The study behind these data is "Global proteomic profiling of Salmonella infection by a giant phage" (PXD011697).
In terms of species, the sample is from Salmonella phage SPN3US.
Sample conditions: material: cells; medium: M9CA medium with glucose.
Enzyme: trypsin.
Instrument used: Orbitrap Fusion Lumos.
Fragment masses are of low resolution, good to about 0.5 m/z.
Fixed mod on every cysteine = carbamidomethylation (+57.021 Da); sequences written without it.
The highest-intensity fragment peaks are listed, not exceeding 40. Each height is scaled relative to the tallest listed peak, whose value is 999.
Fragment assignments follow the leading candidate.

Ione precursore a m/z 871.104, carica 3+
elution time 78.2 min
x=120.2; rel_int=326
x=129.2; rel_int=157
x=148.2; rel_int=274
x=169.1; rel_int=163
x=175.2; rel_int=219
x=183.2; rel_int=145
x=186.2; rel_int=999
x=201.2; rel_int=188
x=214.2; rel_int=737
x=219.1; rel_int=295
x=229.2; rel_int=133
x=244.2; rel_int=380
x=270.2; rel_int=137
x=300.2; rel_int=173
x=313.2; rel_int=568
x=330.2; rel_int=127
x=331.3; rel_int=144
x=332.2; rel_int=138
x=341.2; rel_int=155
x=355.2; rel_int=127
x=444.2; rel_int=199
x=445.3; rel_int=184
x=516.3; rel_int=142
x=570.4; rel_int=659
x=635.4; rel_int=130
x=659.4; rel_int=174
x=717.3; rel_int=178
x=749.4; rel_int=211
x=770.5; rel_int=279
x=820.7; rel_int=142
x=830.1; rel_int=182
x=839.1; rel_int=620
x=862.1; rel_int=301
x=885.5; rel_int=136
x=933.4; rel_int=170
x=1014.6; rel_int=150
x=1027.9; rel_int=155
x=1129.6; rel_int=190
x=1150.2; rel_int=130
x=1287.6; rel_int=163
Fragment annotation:
175.2	y1
570.4	y5
770.5	y7
885.5	y8
1014.6	y9
1129.6	y10
1027.9	y19(2+)
1150.2	y21(2+)
214.2	b2
313.2	b3
444.2	b4
270.2	y2-H2O
186.2	a2
120.2	imm. F
Ranked matches:
  NVVMITAQNHGFAVDEDSLPANLR | confident, 99%
Mods: none | Calculated mass: 2610.2860 Da | Share of listed intensity explained: 48% | Bonds covered: 10 of 23 | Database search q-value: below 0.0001 | Residues whose order the peaks leave open: N1-V2, T6-V14, S18-L19, P20-L23